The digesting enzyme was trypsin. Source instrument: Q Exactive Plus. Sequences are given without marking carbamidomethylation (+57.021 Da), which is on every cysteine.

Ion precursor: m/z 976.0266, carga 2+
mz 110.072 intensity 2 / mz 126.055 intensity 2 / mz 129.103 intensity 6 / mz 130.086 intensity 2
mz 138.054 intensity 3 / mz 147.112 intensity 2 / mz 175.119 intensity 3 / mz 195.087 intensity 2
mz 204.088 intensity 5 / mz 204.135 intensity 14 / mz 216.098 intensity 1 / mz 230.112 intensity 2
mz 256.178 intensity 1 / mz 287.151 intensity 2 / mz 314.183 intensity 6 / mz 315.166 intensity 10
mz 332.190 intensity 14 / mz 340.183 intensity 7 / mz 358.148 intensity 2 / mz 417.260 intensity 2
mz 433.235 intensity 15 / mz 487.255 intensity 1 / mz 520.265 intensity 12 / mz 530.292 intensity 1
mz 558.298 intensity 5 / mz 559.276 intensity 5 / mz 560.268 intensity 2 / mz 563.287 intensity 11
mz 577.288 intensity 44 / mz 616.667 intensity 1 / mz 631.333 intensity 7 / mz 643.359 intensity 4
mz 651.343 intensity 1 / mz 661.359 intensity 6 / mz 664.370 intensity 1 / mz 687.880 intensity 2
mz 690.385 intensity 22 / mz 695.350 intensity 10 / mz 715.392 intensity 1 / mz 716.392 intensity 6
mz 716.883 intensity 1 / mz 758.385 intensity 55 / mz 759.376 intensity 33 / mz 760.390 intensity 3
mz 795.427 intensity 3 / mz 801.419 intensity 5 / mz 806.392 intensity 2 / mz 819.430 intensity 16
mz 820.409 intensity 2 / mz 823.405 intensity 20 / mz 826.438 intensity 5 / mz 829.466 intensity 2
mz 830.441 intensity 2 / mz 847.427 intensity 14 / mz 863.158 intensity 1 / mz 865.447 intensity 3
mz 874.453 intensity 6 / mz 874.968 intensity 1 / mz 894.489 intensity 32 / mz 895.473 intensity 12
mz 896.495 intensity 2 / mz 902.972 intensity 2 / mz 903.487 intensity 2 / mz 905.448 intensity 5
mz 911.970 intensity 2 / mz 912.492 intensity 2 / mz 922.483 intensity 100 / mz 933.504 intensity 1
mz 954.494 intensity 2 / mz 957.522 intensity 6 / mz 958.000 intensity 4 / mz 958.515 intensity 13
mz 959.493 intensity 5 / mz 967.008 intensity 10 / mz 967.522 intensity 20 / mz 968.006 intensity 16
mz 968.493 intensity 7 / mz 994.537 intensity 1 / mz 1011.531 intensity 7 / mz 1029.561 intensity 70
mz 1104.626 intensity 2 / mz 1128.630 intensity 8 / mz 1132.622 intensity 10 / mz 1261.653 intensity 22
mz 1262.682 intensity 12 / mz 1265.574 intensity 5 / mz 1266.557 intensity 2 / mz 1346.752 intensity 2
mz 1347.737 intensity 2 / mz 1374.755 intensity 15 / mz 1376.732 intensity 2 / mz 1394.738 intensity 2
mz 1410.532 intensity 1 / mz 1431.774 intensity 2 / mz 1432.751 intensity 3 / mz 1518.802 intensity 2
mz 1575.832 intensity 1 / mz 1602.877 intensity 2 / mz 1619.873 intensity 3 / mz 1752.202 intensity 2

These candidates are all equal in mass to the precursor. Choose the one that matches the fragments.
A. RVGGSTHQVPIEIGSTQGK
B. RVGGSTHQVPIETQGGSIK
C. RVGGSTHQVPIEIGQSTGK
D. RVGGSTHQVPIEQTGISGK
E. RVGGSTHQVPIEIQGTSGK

A: RVGGSTHQVPIEIGSTQGK. Matching the b and y ions to the spectrum gives 26 for A, 14 for B, 22 for C, 16 for D and 19 for E.

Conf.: almost certain, 99%
Interpreted peaks: [(147.112, "y1 +K"), (204.135, "y2 +G"), (332.190, "y3 +Q"), (433.235, "y4 +T"), (520.265, "y5 +S"), (577.288, "y6 +G"), (690.385, "y7 +I"), (819.430, "y8 +E"), (1029.561, "y10 +PI"), (1128.630, "y11 +V"), (256.178, "b2 +RV"), (558.298, "b6"), (695.350, "b7 +H"), (823.405, "b8 +Q"), (922.483, "b9 +V"), (1132.622, "b11 +PI"), (1261.653, "b12 +E"), (631.333, "b12²⁺"), (1374.755, "b13 +I"), (687.880, "b13²⁺"), (1431.774, "b14 +G"), (716.392, "b14²⁺"), (1518.802, "b15 +S"), (1619.873, "b16 +T"), (874.453, "b17²⁺ +Q"), (902.972, "b18²⁺ +G"), (129.103, "y1-H2O"), (130.086, "y1-NH3"), (314.183, "y3-H2O"), (315.166, "y3-NH3"), (559.276, "y6-H2O"), (560.268, "y6-NH3"), (801.419, "y8-H2O"), (1011.531, "y10-H2O"), (1376.732, "y13-NH3"), (806.392, "b8-NH3"), (905.448, "b9-NH3"), (865.447, "b17-H2O²⁺"), (795.427, "a8"), (894.489, "a9"), (1104.626, "a11"), (1346.752, "a13"), (967.008, "prec-H2O²⁺"), (967.522, "prec-NH3²⁺"), (230.112, "int(TQ)"), (110.072, "immonium H")]